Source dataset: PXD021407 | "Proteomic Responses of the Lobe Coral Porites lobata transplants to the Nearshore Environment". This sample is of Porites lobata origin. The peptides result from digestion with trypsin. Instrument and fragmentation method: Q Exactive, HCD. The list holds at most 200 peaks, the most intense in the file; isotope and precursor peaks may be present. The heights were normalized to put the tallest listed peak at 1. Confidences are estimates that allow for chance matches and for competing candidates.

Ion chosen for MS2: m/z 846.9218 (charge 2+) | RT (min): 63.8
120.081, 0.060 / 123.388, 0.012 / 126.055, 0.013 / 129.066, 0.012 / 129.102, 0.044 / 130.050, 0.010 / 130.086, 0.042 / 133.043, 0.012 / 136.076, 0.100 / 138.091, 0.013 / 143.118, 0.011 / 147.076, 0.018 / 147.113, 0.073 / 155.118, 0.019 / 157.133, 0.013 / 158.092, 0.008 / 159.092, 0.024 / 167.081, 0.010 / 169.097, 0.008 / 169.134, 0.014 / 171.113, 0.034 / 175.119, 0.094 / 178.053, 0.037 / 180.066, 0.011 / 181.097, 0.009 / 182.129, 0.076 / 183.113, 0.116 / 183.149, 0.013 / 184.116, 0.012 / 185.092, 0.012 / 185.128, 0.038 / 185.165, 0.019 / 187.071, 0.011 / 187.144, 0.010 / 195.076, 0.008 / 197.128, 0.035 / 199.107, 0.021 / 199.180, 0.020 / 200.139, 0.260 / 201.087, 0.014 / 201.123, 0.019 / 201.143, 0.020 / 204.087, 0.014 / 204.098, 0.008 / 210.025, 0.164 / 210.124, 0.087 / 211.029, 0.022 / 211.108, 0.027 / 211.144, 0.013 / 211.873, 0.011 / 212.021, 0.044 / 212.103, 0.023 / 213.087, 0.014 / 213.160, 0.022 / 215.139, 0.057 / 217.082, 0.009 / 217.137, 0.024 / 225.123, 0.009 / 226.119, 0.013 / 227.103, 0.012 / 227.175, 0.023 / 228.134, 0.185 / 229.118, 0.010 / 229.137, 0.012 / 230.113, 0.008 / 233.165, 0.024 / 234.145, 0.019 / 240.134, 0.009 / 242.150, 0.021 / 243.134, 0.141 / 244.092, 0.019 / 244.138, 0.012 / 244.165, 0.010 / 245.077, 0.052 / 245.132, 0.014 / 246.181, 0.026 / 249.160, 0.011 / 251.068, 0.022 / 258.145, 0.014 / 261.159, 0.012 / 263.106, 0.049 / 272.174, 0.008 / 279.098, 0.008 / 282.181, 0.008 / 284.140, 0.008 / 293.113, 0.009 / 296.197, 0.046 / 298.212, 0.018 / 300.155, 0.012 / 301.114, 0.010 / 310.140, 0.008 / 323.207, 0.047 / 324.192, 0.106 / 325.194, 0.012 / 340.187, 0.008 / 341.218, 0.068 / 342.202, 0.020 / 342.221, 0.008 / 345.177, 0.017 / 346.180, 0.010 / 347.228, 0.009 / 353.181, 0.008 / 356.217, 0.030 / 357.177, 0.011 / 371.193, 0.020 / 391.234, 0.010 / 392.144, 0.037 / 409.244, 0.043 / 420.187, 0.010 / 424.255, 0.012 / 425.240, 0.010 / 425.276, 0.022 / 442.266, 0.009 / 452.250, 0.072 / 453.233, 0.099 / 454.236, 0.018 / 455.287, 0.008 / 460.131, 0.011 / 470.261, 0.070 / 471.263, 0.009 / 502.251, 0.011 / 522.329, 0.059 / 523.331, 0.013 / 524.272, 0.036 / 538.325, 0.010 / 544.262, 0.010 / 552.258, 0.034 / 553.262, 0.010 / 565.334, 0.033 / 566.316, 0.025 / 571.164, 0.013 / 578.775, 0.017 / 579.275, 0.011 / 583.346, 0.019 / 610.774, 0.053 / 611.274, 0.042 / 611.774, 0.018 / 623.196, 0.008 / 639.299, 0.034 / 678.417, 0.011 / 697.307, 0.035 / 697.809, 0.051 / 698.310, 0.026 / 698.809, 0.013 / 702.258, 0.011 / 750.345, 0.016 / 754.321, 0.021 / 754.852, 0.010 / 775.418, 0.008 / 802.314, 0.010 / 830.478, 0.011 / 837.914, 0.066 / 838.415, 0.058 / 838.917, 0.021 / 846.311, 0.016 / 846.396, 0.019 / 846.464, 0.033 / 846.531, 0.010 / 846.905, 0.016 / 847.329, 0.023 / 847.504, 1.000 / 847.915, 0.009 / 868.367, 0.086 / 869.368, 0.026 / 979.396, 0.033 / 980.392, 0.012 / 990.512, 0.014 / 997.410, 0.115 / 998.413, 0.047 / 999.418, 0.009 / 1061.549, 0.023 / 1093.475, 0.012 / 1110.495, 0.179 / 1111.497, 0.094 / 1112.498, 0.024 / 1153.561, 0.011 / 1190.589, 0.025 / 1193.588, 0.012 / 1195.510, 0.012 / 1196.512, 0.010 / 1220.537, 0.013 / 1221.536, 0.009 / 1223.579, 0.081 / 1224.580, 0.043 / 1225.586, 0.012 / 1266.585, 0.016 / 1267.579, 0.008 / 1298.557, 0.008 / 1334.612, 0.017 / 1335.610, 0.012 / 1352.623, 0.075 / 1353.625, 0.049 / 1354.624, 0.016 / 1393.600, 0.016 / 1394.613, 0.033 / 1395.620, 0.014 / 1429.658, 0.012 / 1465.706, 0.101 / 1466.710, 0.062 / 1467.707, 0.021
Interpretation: QVIEILENDDDYVK, probability 99%
Mods: none; Formula: C74H117N17O28; Calculated mass: 1691.8254 Da; Mass error: +2.2 ppm; Protein's organism: Porites lobata; Neutral mass: 1691.829 Da; Residues whose order the peaks leave open: Q1-V2
Assignments: y1-H2O (129.102), y1-NH3 (130.086), Imm-Y (136.076), y1 (147.113), int(VI-CO) (185.165), int(IL-CO) (199.180), a2 (200.139), a2 isotope (201.143), b2-H2O (210.124), b2-NH3 (211.108), int(VI) (213.160), int(IE-CO) (215.139), int(IE-H2O) (225.123), int(IL) (227.175), b2 (228.134), b2 isotope (229.137), int(IE) (243.134), int(EN) (244.092), int(IE) isotope (244.138), y2 (246.181), int(DY) (279.098), b3-H2O (323.207), b3-NH3 (324.192), b3-NH3 isotope (325.194), b3 (341.218), int(VIE) (342.202), b3 isotope (342.221), int(IEI) (356.217), int(LEN) (357.177), y3-H2O (391.234), y3 (409.244), a4 (442.266), b4-H2O (452.250), b4-NH3 (453.233), b4-NH3 isotope (454.236), int(VIEI) (455.287), int(NDDD) (460.131), b4 (470.261), b4 isotope (471.263), y4 (524.272), b5-H2O (565.334), b5-NH3 (566.316), b5 (583.346), y5 (639.299), b6-H2O (678.417), y6 (754.321), parent-H2O++ (837.914), parent-H2O++ isotope (838.415), parent-H2O++ 2nd isotope (838.917), y7 (868.367), y7 isotope (869.368), y8-H2O (979.396), y8-H2O isotope (980.392), y8 (997.410), y8 isotope (998.413), y8 2nd isotope (999.418), y9-NH3 (1093.475), y9 (1110.495), y9 isotope (1111.497), y9 2nd isotope (1112.498), y10 (1223.579), y10 isotope (1224.580), y10 2nd isotope (1225.586), b11-H2O (1266.585), b11-H2O isotope (1267.579), y11-H2O (1334.612), y11-H2O isotope (1335.610), y11 (1352.623), y11 isotope (1353.625), y11 2nd isotope (1354.624), b12-H2O (1429.658), y12 (1465.706), y12 isotope (1466.710), y12 2nd isotope (1467.707)